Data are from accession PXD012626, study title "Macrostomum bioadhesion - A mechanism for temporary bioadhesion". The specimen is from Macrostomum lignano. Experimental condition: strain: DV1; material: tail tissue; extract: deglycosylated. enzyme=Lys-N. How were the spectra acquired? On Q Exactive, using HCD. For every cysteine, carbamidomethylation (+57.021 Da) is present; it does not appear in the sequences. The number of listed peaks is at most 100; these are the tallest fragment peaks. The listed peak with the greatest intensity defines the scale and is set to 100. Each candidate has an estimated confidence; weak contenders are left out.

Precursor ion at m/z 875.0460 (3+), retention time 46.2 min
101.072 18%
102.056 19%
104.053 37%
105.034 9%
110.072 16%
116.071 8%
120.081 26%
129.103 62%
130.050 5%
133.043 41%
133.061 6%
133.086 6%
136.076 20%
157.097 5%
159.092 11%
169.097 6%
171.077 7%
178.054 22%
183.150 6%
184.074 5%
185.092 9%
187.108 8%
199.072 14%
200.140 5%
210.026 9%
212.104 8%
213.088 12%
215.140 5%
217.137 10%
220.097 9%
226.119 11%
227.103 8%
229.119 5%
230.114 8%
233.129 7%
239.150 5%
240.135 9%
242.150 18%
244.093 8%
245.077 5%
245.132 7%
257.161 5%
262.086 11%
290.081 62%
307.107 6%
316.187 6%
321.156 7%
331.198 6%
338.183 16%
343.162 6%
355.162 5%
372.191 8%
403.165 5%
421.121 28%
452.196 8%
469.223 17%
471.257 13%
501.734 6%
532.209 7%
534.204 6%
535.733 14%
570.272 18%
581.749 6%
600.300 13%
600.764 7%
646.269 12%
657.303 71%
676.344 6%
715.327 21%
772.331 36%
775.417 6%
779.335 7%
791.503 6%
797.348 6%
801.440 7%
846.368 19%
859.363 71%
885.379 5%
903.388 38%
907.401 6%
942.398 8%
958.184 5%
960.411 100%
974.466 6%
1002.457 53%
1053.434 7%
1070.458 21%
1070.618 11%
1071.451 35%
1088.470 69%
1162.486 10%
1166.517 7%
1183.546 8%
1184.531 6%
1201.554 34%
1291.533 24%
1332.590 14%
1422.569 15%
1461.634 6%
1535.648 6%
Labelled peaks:
338.183	y2 +RY
469.223	y3 +M
570.272	y4 +T
657.303	y5 +S
772.331	y6 +D
859.363	y7 +S
960.411	y8 +T
1088.470	y9 +Q
1201.554	y10 +L
1332.590	y11 +M
1461.634	y12 +E
257.161	b2 +KQ
372.191	b3 +D
471.257	b4 +V
600.300	b5 +E
715.327	b6 +D
846.368	b7 +M
903.388	b8 +G
452.196	b8++
1002.457	b9 +V
501.734	b9++
1162.486	b10 +C
581.749	b10++
1291.533	b11 +E
646.269	b11++
1422.569	b12 +M
1535.648	b13 +L
321.156	y2-NH3
942.398	y8-H2O
1070.458	y9-H2O
1071.451	y9-NH3
535.733	y9-H2O++
1183.546	y10-H2O
1184.531	y10-NH3
239.150	b2-H2O
240.135	b2-NH3
355.162	b3-NH3
885.379	b8-H2O
974.466	a9
129.103	internal-GV-CO
157.097	internal-GV
212.104	internal-QT-H2O
217.137	internal-ML-CO
229.119	internal-VE
230.114	internal-QT
242.150	internal-LQ
244.093	internal-QD
245.077	internal-ED
245.132	internal-ML
262.086	internal-CE-CO
290.081	internal-CE
343.162	internal-QDV
403.165	internal-DMGV
421.121	internal-CEM
534.204	internal-CEML
101.072	Q immonium
102.056	E immonium
104.053	M immonium
133.043	C(cam) immonium
136.076	Y immonium
Best candidate: KQDVEDMGVCEMLQTSDSTMRY
Match confidence: 0.99
Modified residues: only the fixed ones | Molecular formula: C105H171N29O41S4 | Monoisotopic mass: 2622.1070 Da | Matched intensity: 79% | Precursor neutral mass: 2622.116 Da | Residues whose order the peaks leave open: K1-Q2, R21-Y22